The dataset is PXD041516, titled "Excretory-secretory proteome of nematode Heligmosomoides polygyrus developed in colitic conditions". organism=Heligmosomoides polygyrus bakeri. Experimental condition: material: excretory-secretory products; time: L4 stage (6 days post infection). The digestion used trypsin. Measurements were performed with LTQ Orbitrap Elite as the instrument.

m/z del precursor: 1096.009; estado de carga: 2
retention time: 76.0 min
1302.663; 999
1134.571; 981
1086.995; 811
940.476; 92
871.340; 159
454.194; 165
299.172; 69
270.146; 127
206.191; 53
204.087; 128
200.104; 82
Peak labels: y9 = 940.476 | y11 +PP = 1134.571 | y13 +PA = 1302.663 | b2 +QA = 200.104 | b3 +V = 299.172 | b5-NH3 = 454.194 | b9-H2O = 871.340 | prec-H2O^2+ = 1086.995 | internal PAT = 270.146
Proposed peptide: QAVDGC(mmts)PATPAPPPSHGMNVAK
Estimated confidence: uncertain, 60%
Alternative assignments: -
Precursor neutral mass: 2190.003 Da